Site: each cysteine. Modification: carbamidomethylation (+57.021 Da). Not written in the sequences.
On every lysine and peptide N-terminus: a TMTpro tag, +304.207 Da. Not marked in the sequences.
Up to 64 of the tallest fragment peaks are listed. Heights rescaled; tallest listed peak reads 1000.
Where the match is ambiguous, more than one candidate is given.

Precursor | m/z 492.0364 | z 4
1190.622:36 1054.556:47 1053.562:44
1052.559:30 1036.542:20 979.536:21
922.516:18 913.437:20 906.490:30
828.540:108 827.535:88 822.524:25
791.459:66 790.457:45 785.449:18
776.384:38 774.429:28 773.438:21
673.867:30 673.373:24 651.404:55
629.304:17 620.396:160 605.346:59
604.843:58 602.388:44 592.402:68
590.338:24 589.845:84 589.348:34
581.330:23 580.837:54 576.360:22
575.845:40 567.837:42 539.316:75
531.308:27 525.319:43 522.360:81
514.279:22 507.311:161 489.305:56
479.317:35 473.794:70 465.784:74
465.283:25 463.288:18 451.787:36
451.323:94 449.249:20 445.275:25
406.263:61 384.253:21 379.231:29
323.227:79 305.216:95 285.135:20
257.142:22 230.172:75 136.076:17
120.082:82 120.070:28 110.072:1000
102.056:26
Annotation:
| m/z | ion |
|---|---|
| 451.323 | y1 |
| 473.794 | y5 2+ |
| 531.308 | y6 2+ |
| 604.843 | y7 2+ |
| 673.373 | y8 2+ |
| 449.249 | y8 3+ |
| 406.263 | b1 |
| 507.311 | b2 |
| 620.396 | b3 |
| 379.231 | b4 2+ |
| 465.283 | y5-NH3 2+ |
| 489.305 | b2-H2O |
| 602.388 | b3-H2O |
| 479.317 | a2 |
| 592.402 | a3 |
| 257.142 | int HF-CO |
| 285.135 | int HF |
| 110.072 | immonium H |
| 120.082 | immonium F |
| 305.216 | whole tag |
| 605.346 | y7 2+ iso1 |
Possible sequences:
1. TTLHFDQPNRK | 99%
Modifications: only the fixed ones
Monoisotopic mass: 1964.1089 Da
Precursor mass error: +3.9 ppm
Bonds covered: 7 of 10
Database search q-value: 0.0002
Protein: RAB11-binding protein RELCH (Relch, Q148V7)
Protein positions: 474-484
Precursor neutral mass: 1964.116 Da
Residues the ladder does not order: Q7-R10

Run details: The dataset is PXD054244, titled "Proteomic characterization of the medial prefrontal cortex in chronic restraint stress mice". The sample derives from Mus musculus. Sample details: material: medial prefrontal cortex. Proteins were subjected to digestion with trypsin. Spectra were acquired on Orbitrap Fusion Lumos.